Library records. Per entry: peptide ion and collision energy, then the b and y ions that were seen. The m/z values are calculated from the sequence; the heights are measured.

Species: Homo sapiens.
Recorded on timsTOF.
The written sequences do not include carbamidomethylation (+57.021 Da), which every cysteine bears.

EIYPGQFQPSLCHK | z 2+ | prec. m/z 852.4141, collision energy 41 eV
243.134 617 b2
406.197 353 b3
444.202 441 y3
503.250 455 b4
644.318 345 y5
741.371 999 y6
869.430 426 y7
1016.498 264 y8
1201.578 309 y10
1298.631 389 y11
1461.694 213 y12

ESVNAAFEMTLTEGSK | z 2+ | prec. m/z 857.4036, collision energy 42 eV
420.209 728 y4
430.193 999 b4
521.257 284 y5
572.267 530 b6
634.341 715 y6
735.388 579 y7
848.378 789 b8
866.429 518 y8
1142.540 579 y10
1213.577 555 y11
1284.614 629 y12
1398.657 789 y13

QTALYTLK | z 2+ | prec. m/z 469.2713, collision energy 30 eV
260.197 441 y2
361.245 307 y3
524.308 999 y4
637.392 664 y5
708.429 340 y6
809.477 223 y7

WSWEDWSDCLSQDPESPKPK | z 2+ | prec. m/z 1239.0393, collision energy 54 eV
274.119 999 b2
469.313 356 y4
556.345 671 y5
782.441 903 y7
890.347 643 b6
897.468 671 y8
1025.526 397 y9
1252.436 588 b9

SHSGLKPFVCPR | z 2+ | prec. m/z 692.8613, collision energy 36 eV
272.172 340 y2
369.152 583 b4
432.202 458 y3
482.236 576 b5
775.392 354 y6
903.487 999 y7
1016.571 284 y8
1160.625 333 y10

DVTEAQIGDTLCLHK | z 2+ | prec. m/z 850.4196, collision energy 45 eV
215.103 418 b2
284.172 711 y2
316.150 469 b3
397.256 604 y3
445.193 401 b4
516.230 773 b5
557.286 412 y4
644.289 412 b6
670.370 220 y5
757.373 576 b7
771.418 344 y6
886.445 440 y7
943.467 999 y8
1030.469 68 b10
1056.551 260 y9
1184.609 508 y10
1255.646 73 y11

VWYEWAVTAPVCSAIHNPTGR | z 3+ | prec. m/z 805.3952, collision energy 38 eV
286.155 782 b2
430.241 891 y4
449.218 508 b3
544.284 425 y5
578.261 333 b4
654.828 807 y12^2
681.343 749 y6
690.346 774 y13^2
740.870 749 y14^2
764.340 649 b5
790.404 300 y15^2
794.427 483 y7
825.923 999 y16^2
835.377 624 b6
865.464 633 y8
918.962 982 y17^2
952.496 200 y9
1065.015 858 y19^2
1308.648 216 y12
1379.685 433 y13
1480.733 183 y14

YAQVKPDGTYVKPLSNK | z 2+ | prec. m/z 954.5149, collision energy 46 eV
462.235 565 b4
558.325 489 y5
686.420 999 y6
802.409 673 b7
1106.620 815 y10
1318.700 717 y12

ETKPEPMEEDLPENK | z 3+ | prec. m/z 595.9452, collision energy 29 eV
261.156 999 y2
341.674 617 b6^2
390.198 162 y3
456.245 300 b4
487.227 658 y8^2
487.251 812 y4
536.237 772 b9^2
585.288 707 b5
600.335 341 y5
601.274 853 y10^2
682.341 512 b6
715.362 577 y6
778.369 601 y13^2
813.381 495 b7
844.405 901 y7
942.424 447 b8
973.447 512 y8
1071.466 195 b9
1104.488 439 y9
1186.493 552 b10

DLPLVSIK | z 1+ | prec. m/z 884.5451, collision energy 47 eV
326.171 229 b3
347.229 417 y3
538.324 999 b5
559.381 83 y5
738.440 67 b7

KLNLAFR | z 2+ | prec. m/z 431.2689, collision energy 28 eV
175.119 126 y1
322.187 152 y2
356.229 13 b3
393.224 67 y3
506.309 103 y4
620.352 999 y5
687.419 56 b6
733.436 275 y6

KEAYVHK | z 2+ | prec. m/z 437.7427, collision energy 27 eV
284.172 465 y2
329.182 477 b3
383.240 324 y3
492.245 465 b4
546.303 999 y4
591.314 233 b5
617.341 500 y5
728.373 369 b6
746.383 500 y6

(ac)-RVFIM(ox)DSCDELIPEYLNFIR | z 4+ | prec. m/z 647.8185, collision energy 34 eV
435.271 390 y3
526.282 955 y8^2
549.314 571 y4
662.398 269 y5
769.355 318 b12^2
825.462 593 y6
954.504 401 y7
1051.557 999 y8
1077.498 121 b17^2
1207.574 280 b19^2